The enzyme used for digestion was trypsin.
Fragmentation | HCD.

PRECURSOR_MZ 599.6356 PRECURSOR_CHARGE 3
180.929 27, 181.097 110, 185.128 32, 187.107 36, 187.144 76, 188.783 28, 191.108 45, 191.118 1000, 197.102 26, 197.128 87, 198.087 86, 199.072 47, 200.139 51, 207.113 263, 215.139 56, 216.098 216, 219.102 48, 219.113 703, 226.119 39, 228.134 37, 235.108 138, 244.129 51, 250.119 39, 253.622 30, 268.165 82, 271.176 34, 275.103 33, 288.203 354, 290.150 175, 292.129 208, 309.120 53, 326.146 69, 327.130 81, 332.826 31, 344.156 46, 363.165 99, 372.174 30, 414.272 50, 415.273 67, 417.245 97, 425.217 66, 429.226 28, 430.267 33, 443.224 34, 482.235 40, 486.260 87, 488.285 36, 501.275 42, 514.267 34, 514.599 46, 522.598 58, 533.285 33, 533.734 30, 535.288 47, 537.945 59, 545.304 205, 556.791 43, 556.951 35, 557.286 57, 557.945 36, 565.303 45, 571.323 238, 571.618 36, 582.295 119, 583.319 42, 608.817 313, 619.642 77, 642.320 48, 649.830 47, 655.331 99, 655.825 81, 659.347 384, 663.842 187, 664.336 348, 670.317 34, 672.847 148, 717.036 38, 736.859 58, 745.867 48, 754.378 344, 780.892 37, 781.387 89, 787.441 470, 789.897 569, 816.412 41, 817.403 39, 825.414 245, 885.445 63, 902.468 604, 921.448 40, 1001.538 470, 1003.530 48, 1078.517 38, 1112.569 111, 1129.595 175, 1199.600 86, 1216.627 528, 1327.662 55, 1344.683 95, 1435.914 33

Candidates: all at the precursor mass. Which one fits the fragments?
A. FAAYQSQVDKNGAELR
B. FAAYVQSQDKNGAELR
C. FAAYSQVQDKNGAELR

Candidate A, FAAYQSQVDKNGAELR. Ion matches (b and y): 20 for A, 14 for B and 16 for C.

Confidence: secure
Fragment matches:
a2 191.118
b2 219.113
y8 902.468
y14 2+ 789.897
y11 1216.627
y9 1001.538
y7 787.441
y6 659.347
y2 288.203
y12-NH3 2+ 664.336
y13 2+ 754.378
y11 2+ 608.817
internal AY-CO 207.113
y15 2+ 825.414
internal QS 216.098
internal YQ 292.129
y5 545.304
y12-H2O 2+ 663.842
b3 290.150
y10 1129.595
y12 2+ 672.847
internal AY 235.108
y10-NH3 1112.569
internal AYQ 363.165
y3 417.245
y12 1344.683
y14-NH3 2+ 781.387
internal QS-H2O 198.087
y11-NH3 1199.600
internal QSQ-H2O 326.146
y8-NH3 885.445
y12-NH3 1327.662
internal QV-CO 200.139
internal DK 244.129
y6-NH3 642.320
y13-NH3 2+ 745.867
internal QSQ 344.156
y10 2+ 565.303
y10-NH3 2+ 556.791
y9 2+ 501.275
y15-H2O 2+ 816.412
y14-H2O 2+ 780.892
internal QV 228.134
y4 488.285
y8-NH3 2+ 443.224
y2-NH3 271.176